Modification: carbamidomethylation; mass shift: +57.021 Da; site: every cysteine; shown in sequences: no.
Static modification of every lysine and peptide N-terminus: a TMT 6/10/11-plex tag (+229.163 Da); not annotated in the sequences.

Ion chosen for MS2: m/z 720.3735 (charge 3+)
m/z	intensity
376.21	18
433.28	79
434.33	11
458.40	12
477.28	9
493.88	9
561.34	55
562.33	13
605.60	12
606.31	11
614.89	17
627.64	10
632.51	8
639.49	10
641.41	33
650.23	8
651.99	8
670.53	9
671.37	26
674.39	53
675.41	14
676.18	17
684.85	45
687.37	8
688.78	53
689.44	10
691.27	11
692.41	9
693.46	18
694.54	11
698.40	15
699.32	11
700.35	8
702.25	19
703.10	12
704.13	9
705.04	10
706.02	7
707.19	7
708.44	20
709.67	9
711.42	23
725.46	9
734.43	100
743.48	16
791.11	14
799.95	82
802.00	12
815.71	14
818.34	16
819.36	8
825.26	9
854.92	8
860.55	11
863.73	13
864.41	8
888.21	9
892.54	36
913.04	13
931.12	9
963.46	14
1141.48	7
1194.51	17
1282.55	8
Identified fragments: 376.21 [y1+] | 433.28 [y2+] | 561.34 [y3+] | 674.39 [y4+] | 860.55 [y6+] | 818.34 [y14++] | 825.26 [b5+] | 1141.48 [b8+] | 614.89 [b9++] | 650.23 [b10++] | 743.48 [b12++] | 799.95 [b13++] | 641.41 [b10-H2O++] | 684.85 [b11-H2O++] | 734.43 [b12-H2O++] | 854.92 [b14-H2O++] | 434.33 [y2+ 13C] | 562.33 [y3+ 13C] | 675.41 [y4+ 13C]
Ranking:
* FM(ox)ETADSNSASVLQGK (prob. 0.99)
Mods: oxidation on M2 | Chemical formula: C86[13C]8H153N21[15N]2O32S | Calculated monoisotopic mass: 2158.0982 Da | Backbone bonds with an ion: 9 of 15 | Neutral mass: 2158.099 Da | Order taken from the database: F1-M2, E3-A5, D6-N8, S11-V12

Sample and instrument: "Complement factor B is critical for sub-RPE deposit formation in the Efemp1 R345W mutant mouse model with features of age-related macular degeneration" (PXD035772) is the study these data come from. The biological source of the sample is Mus musculus. enzyme=trypsin. Precursors were fragmented using CID; instrument: Orbitrap Fusion Lumos. MS2 resolution: low (0.5 m/z tolerance).